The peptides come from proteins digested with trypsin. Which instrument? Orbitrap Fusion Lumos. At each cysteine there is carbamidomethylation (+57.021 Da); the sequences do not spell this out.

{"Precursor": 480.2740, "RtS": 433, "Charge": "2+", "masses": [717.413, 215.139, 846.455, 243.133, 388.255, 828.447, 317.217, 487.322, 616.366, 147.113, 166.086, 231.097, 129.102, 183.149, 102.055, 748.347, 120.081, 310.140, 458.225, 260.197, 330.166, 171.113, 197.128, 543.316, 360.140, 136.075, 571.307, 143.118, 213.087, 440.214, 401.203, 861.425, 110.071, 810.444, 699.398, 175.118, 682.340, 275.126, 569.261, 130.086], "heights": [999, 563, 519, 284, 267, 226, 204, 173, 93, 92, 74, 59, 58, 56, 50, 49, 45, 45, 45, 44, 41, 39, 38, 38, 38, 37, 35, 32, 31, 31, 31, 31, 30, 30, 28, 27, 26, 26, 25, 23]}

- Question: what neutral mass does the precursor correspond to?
  By the relation M = (m/z − 1.00728) × 2, M is 958.533 Da.

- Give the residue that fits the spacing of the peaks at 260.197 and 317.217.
  A gap of 57.020 fits glycine (G), residue mass 57.021.

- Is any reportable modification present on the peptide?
  No modification to report.

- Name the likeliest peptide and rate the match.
  IETEVAGLK
How sure: 0.99

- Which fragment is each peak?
  147.113 = y1, 260.197 = y2, 317.217 = y3, 388.255 = y4, 487.322 = y5, 616.366 = y6, 717.413 = y7, 846.455 = y8, 243.133 = b2, 129.102 = y1-H2O, 130.086 = y1-NH3, 699.398 = y7-H2O, 828.447 = y8-H2O, 682.340 = b7-H2O, 215.139 = a2, 143.118 = internal-VA-CO, 171.113 = internal-VA, 213.087 = internal-ET-H2O, 231.097 = internal-ET, 330.166 = internal-TEV, 360.140 = internal-ETE, 401.203 = internal-TEVA, 102.055 = Imm-E

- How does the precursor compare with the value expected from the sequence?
  m/z calculated: 480.2740. Resulting error: -0.1 ppm.

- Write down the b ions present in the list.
  b2.

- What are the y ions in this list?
  y1, y2, y3, y4, y5, y6, y7 and y8.

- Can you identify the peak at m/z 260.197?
  m/z 260.197 represents y2, namely the last 2 residues (LK), charge 1+.